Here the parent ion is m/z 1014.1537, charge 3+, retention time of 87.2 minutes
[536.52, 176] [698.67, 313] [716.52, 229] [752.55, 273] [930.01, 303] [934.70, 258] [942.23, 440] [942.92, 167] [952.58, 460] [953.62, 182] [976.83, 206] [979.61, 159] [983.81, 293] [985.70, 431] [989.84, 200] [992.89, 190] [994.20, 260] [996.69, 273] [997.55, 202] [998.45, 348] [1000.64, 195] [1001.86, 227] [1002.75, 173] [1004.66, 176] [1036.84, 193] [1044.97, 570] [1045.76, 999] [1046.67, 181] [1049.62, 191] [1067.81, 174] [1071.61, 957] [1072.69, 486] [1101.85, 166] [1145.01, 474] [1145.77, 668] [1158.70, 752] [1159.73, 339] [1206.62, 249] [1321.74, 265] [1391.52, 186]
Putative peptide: FSSPSFVSISNDC[Carbamidomethyl]YQYSPEFPLDILK (fairly confident)
Modified residues: carbamidomethylation on C13
Calculated mass: 3039.4212 Da
Error: +5.9 ppm
Share of listed intensity explained: 52%
Protein match: Ryanodine receptor 2 (Ryr2, E9Q401)
Organism: Mus musculus
Residues whose order the peaks leave open: F1-V7, N11-Q15, P18-F20, P21-I24, L25-K26
What each peak is: 536.52: y9^2, 698.67: y6, 752.55: b7, 942.23: b16^2, 952.58: b9, 953.62: b9 M+1, 985.70: b17^2, 1001.86: y16^2, 1044.97: y17^2, 1071.61: y9, 1072.69: y9 M+1, 1101.85: y18^2, 1145.01: y19^2, 1158.70: y10, 1159.73: y10 M+1, 1321.74: y11, 1391.52: b24^2

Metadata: The sample was sourced from Mus musculus. Experimental condition: run type: fraction series; material: brain; extract: whole proteome, in-gel tryptic digest; fraction: 1. Cleavage enzyme: trypsin. Mass spectrometer: LTQ Orbitrap. Fragmentation method: CID. The fragment scans are low resolution (about ±0.5 m/z).